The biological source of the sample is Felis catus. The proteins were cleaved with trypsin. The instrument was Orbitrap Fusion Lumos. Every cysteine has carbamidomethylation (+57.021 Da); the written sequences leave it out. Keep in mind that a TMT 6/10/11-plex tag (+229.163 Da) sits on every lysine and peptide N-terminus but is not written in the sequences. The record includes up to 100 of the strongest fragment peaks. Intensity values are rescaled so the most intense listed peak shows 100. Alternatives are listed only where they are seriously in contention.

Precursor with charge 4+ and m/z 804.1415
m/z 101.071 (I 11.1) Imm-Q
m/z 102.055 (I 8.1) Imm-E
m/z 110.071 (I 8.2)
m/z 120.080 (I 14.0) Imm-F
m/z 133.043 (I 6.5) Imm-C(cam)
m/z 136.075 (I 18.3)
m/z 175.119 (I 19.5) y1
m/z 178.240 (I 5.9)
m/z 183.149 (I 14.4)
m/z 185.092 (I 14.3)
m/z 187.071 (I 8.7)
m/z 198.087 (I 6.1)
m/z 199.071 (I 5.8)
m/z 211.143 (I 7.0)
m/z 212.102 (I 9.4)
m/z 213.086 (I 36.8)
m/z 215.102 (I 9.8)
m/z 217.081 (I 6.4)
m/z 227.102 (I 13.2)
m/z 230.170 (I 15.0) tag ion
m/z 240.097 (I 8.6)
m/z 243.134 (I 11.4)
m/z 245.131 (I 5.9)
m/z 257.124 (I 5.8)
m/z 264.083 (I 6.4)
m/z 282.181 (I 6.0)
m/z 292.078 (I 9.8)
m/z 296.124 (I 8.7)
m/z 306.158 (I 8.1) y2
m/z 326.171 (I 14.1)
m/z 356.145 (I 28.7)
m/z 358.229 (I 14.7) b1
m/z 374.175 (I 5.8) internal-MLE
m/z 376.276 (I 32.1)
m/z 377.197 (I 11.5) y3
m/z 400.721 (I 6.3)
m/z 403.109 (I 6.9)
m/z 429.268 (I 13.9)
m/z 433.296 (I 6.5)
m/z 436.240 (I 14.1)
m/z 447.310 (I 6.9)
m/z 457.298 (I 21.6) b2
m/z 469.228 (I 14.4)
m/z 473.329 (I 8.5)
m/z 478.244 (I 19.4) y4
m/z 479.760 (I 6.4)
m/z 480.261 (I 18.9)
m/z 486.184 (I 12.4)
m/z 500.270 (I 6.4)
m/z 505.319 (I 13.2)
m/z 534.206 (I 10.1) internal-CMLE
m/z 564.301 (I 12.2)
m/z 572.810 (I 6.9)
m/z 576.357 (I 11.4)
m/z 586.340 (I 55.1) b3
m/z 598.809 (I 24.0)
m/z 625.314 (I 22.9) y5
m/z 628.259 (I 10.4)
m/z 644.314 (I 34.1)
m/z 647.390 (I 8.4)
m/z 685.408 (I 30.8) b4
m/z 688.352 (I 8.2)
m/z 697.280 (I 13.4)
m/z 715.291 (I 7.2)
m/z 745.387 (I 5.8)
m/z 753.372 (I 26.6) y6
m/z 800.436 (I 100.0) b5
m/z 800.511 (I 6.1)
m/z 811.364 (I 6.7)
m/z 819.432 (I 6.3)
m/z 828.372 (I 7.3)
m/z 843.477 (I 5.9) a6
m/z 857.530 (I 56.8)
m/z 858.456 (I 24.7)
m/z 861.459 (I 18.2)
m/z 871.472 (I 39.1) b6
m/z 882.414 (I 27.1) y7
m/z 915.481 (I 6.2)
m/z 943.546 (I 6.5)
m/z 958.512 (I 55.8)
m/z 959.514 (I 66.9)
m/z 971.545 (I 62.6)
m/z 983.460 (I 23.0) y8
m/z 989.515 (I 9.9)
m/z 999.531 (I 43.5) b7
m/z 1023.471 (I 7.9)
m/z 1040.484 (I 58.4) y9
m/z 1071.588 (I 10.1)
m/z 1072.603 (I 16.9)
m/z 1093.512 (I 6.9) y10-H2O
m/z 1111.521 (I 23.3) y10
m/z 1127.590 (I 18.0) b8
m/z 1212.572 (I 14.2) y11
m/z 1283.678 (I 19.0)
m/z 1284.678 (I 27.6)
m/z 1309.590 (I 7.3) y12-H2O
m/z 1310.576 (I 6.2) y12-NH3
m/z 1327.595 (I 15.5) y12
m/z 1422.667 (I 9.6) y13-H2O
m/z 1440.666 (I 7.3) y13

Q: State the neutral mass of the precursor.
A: The m/z less the proton mass (1.00728), all multiplied by 4, is 3212.537 Da.

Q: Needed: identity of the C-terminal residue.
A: Arginine (R)

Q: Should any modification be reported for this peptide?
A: No, nothing to report.

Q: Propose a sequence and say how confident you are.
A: QVEVDAQQCMLEILDTAGTEQFTAMR
Estimated probability: 0.99
Runners-up: none close